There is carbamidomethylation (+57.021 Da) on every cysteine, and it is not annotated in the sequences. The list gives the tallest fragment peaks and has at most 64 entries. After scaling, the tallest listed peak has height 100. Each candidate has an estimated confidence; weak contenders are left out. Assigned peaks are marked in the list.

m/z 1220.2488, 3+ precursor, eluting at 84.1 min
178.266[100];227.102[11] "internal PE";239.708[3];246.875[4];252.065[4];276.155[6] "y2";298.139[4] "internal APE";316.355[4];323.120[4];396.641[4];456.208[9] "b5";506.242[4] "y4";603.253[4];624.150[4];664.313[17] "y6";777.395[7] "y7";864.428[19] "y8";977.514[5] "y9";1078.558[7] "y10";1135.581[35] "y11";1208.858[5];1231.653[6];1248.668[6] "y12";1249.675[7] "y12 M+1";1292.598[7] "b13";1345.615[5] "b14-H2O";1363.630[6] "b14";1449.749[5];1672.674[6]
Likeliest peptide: ASAPEPPAEEELAAGTTSASDDLEALGTLSLGTTEEK
Conf.: probable
Mods: none; Chemical formula: C153H248N38O65; Precursor error: -0.6 ppm; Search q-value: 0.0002; From protein: NCK interacting protein with SH3 domain (NCKIPSD, A0A096MZX4); Location: 265-301

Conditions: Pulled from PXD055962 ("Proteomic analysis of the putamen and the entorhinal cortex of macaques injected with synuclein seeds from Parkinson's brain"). Putamen and entorhinal cortex patches lysed in RIPA; 5 µg protein short SDS-PAGE, in-gel trypsin digestion, peptide extraction; label-free LC-MS/MS on Orbitrap Fusion Lumos. The sample: organism: Papio (baboon). enzyme=trypsin. The mass spectrometer used was Orbitrap Fusion Lumos, with HCD as the fragmentation method.